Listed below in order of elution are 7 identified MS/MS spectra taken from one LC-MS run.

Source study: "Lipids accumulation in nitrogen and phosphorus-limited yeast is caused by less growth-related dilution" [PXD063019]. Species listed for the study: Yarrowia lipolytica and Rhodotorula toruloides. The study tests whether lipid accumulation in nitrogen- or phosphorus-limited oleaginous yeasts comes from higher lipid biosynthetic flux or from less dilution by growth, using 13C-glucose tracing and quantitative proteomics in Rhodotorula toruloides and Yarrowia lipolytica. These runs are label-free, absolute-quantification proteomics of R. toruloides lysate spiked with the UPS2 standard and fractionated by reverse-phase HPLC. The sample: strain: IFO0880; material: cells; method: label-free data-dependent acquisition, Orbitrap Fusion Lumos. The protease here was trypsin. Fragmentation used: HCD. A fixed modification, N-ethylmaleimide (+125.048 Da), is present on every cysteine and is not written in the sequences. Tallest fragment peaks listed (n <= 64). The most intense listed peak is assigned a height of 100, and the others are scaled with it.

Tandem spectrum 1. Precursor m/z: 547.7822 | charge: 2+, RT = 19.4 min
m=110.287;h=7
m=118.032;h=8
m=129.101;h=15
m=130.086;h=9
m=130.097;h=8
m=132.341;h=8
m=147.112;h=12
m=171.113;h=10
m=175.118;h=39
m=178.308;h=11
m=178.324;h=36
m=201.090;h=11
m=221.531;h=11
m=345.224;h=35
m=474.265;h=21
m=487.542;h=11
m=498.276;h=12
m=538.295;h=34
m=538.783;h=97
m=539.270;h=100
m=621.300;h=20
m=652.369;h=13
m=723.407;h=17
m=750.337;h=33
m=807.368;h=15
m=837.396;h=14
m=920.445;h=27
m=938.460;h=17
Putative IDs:
#1 RTYAEEGIR (confidence 99%)
Modified residues: none
Precursor error: -1.6 ppm
Observed mass: 1093.550 Da
Peak identities:
* 175.118 = y1
* 345.224 = y3
* 474.265 = y4
* 837.396 = y7
* 938.460 = y8
* 621.300 = b5
* 750.337 = b6
* 807.368 = b7
* 920.445 = b8
* 538.783 = prec-H2O++
* 539.270 = prec-NH3++
* 171.113 = internal GI

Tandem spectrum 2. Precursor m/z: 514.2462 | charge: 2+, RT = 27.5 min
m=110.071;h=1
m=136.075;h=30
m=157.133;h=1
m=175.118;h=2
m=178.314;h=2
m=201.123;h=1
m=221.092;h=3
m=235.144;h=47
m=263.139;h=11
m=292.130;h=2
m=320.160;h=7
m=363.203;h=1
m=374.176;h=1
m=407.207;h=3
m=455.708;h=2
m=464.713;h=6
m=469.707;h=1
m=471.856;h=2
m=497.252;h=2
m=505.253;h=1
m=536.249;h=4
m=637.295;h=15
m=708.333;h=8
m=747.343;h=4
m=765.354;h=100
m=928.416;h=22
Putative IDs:
#1 VYGATEMTR (confidence 99%)
Modified residues: none
Precursor error: -2.5 ppm
Observed mass: 1026.478 Da
Peak identities:
* 175.118 = y1
* 407.207 = y3
* 536.249 = y4
* 637.295 = y5
* 708.333 = y6
* 765.354 = y7
* 928.416 = y8
* 464.713 = y8++
* 263.139 = b2
* 320.160 = b3
* 747.343 = y7-H2O
* 374.176 = y7-H2O++
* 455.708 = y8-H2O++
* 235.144 = a2
* 221.092 = internal YG
* 292.130 = internal YGA
* 136.075 = immonium Y

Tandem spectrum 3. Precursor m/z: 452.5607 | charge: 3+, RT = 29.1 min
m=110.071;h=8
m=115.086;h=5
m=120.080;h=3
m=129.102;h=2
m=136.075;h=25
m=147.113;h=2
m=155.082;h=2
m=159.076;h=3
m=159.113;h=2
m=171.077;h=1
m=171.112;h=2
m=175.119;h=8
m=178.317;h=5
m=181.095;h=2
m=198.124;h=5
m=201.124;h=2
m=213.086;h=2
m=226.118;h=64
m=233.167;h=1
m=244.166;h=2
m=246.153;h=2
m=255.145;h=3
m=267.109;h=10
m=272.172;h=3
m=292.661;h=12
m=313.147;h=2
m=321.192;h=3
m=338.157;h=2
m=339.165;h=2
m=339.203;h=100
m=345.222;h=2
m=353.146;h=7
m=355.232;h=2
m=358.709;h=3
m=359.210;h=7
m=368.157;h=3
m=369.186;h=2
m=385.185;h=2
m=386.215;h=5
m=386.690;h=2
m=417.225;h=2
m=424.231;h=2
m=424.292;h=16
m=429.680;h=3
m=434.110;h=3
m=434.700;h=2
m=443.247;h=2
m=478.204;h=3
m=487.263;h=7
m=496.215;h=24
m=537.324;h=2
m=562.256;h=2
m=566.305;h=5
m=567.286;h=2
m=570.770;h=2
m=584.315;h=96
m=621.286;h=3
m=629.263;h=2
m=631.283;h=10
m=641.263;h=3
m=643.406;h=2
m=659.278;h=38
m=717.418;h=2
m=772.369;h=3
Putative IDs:
#1 HETQYIPTNPR (confidence 99%)
Modified residues: none
Precursor error: -2.0 ppm
Observed mass: 1354.660 Da
Peak identities:
* 175.119 = y1
* 272.172 = y2
* 386.215 = y3
* 487.263 = y4
* 584.315 = y5
* 292.661 = y5++
* 267.109 = b2
* 368.157 = b3
* 496.215 = b4
* 659.278 = b5
* 772.369 = b6
* 255.145 = y2-NH3
* 369.186 = y3-NH3
* 566.305 = y5-H2O
* 567.286 = y5-NH3
* 478.204 = b4-H2O
* 641.263 = b5-H2O
* 631.283 = a5
* 110.071 = immonium H
* 136.075 = immonium Y

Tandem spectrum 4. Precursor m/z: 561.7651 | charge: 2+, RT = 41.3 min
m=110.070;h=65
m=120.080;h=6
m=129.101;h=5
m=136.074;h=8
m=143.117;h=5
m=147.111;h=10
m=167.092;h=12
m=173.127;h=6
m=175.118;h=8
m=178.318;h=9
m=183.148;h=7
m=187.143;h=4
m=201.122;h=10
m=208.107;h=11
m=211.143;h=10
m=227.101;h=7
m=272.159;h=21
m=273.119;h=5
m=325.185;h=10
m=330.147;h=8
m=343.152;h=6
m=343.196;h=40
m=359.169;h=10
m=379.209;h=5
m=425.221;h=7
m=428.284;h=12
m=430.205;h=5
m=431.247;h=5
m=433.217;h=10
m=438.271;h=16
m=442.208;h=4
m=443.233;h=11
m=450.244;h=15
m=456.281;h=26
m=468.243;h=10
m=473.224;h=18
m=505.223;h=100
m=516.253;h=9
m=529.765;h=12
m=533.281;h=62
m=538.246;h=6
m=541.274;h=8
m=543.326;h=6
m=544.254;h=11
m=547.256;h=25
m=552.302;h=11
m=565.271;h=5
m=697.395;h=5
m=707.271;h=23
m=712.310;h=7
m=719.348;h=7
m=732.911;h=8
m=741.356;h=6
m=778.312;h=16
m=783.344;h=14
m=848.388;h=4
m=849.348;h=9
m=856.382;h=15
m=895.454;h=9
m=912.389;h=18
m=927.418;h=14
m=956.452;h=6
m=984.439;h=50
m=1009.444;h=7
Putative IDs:
#1 LPEAM(ox)DAFGR (confidence 99%)
Modified residues: oxidation on M5
Precursor error: -1.7 ppm
Observed mass: 1121.516 Da
Peak identities:
* 175.118 = y1
* 379.209 = y3
* 450.244 = y4
* 565.271 = y5
* 712.310 = y6
* 783.344 = y7
* 912.389 = y8
* 1009.444 = y9
* 505.223 = y9++
* 211.143 = b2
* 433.217 = y4-NH3
* 547.256 = y5-H2O
* 719.348 = y7-CH4SO
* 848.388 = y8-CH4SO
* 473.224 = y9-CH4SO++
* 183.148 = a2
* 529.765 = prec-CH4SO++
* 120.080 = immonium F

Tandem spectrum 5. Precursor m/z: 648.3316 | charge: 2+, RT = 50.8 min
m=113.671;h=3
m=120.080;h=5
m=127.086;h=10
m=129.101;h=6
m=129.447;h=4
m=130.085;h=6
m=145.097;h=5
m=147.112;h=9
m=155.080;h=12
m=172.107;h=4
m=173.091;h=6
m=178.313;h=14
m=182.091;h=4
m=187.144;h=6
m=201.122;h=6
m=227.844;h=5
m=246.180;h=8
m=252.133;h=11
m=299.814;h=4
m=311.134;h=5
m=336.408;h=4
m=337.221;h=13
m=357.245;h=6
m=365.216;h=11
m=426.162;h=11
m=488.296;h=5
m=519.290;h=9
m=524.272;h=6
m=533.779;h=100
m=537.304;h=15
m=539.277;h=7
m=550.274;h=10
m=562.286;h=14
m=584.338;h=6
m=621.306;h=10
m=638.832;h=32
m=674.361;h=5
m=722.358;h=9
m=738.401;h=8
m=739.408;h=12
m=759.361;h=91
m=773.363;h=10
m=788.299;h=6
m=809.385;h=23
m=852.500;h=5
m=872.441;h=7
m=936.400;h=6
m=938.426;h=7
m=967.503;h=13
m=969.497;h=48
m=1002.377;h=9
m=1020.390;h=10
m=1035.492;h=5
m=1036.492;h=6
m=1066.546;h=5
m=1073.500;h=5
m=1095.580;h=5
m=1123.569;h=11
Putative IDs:
#1 TAGPPIPLDDGSR (confidence 90%)
Modified residues: none
Precursor error: -2.4 ppm
Observed mass: 1294.649 Da
Peak identities:
* 759.361 = y7
* 872.441 = y8
* 969.497 = y9
* 1066.546 = y10
* 533.779 = y10++
* 1123.569 = y11
* 562.286 = y11++
* 173.091 = b2
* 537.304 = b6
* 155.080 = b2-H2O
* 519.290 = b6-H2O
* 145.097 = a2
* 252.133 = internal GPP
* 365.216 = internal GPPI

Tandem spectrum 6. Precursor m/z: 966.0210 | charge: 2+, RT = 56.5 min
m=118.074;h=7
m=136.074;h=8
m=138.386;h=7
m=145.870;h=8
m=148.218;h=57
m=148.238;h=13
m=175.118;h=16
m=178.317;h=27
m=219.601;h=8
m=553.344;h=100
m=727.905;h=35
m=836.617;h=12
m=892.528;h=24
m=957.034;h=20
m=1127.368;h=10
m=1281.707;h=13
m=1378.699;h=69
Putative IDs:
#1 LYAEGVYSRPIEPPIAR (confidence 90%)
Modified residues: none
Precursor error: -2.0 ppm
Observed mass: 1930.027 Da
Peak identities:
* 175.118 = y1
* 553.344 = y5
* 892.528 = y8
* 727.905 = y13++
* 1378.699 = b12
* 1281.707 = y11-NH3
* 957.034 = prec-H2O++
* 136.074 = immonium Y

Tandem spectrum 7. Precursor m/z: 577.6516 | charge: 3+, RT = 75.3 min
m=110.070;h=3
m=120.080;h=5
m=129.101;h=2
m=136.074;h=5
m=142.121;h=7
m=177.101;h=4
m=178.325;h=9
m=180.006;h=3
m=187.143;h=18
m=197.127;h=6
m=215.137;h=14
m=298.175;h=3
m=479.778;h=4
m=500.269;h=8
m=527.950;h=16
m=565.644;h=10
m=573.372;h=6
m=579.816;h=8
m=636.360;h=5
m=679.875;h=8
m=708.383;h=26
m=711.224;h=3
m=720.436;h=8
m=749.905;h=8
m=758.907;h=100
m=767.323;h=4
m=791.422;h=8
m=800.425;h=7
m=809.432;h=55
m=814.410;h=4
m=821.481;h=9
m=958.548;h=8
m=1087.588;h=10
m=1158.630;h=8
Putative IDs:
#1 ITTGSIAEHTFATLLR (confidence 99%)
Modified residues: none
Precursor error: -1.9 ppm
Observed mass: 1729.933 Da
Peak identities:
* 573.372 = y5
* 720.436 = y6
* 821.481 = y7
* 958.548 = y8
* 479.778 = y8++
* 1087.588 = y9
* 1158.630 = y10
* 579.816 = y10++
* 636.360 = y11++
* 679.875 = y12++
* 708.383 = y13++
* 758.907 = y14++
* 809.432 = y15++
* 215.137 = b2
* 749.905 = y14-H2O++
* 800.425 = y15-H2O++
* 197.127 = b2-H2O
* 298.175 = b3-H2O
* 187.143 = a2
* 110.070 = immonium H
* 120.080 = immonium F